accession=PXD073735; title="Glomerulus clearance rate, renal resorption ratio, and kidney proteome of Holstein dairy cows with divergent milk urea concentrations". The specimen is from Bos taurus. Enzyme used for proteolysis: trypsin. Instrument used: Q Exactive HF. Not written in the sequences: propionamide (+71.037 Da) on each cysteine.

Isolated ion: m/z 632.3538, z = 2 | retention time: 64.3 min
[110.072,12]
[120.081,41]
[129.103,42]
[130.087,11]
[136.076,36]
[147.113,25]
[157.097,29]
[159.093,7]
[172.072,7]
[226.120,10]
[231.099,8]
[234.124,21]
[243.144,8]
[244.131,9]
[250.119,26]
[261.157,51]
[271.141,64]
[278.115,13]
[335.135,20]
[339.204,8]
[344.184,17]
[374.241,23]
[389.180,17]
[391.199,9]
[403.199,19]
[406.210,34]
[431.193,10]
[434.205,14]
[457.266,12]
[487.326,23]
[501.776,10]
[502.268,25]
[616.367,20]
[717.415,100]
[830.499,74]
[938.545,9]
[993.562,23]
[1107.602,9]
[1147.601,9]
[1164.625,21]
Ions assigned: 129.103 a2 | 130.087 y1-17 | 136.076 imm Y | 147.113 y1 | 157.097 b2 | 172.072 int. GN | 231.099 int. TE | 243.144 a3 | 244.131 y2-17 | 250.119 int. NY-28 | 261.157 y2 | 271.141 b3 | 278.115 int. NY | 335.135 int. GNY | 344.184 int. LTE | 374.241 y3 | 391.199 int. NYL | 406.210 a4 | 434.205 b4 | 457.266 int. LTEL | 487.326 y4 | 616.367 y5 | 717.415 y6 | 830.499 y7 | 993.562 y8 | 1107.602 y9 | 1147.601 y10-17 | 1164.625 y10
First choice: VGNYLTELLNK (prob. 99%)
Modifications: none | Chemical formula: C57H94N14O18 | Theoretical neutral mass: 1262.6871 Da | Precursor error: +4.7 ppm | Source protein: Ethanolamine-phosphate phospho-lyase (ETNPPL, Q5E9S4) | Residues: 339-349 | Organism: Bos taurus | Precursor neutral mass: 1262.693 Da